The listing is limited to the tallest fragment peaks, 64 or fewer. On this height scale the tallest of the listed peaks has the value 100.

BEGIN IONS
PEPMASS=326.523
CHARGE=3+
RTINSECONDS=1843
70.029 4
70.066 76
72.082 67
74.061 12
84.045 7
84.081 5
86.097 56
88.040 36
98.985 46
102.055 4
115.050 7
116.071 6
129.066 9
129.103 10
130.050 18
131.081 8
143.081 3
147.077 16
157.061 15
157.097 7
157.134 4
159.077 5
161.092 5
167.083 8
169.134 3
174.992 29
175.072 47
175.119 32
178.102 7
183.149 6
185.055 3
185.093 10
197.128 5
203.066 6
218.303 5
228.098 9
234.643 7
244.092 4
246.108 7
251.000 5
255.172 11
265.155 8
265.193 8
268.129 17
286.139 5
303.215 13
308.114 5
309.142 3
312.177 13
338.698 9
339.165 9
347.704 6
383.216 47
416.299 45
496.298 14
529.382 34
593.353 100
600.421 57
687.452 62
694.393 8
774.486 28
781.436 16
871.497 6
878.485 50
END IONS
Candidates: {"VPSTPIAHR": "99%"}
PTMs: none
Calculated mass: 976.5454 Da
Intensity explained: 47%
Neutral mass: 976.547 Da
Ion assignments: P immonium (70.07), V immonium (72.08), T immonium (74.06), L/I immonium (86.10), int. PS-CO (157.10), int. PS-H2O (167.08), a(2) (169.13), y(1) (175.12), int. PS (185.09), b(2) (197.13), int. PST-H2O (268.13), int. PST (286.14), y(2) (312.18), y(6)-H2O++ (338.70), y(6)++ (347.70), y(3) (383.22), y(4) (496.30), y(5) (593.35), y(6) (694.39), y(7) (781.44), y(8) (878.49)

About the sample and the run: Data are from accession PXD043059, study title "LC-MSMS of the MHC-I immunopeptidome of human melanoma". Sample origin: Homo sapiens. Conditions of this sample: extract: MHC class I immunoprecipitated peptides. Data were acquired on peptides that had not been treated with a protease. The measurements were made on orbitrap.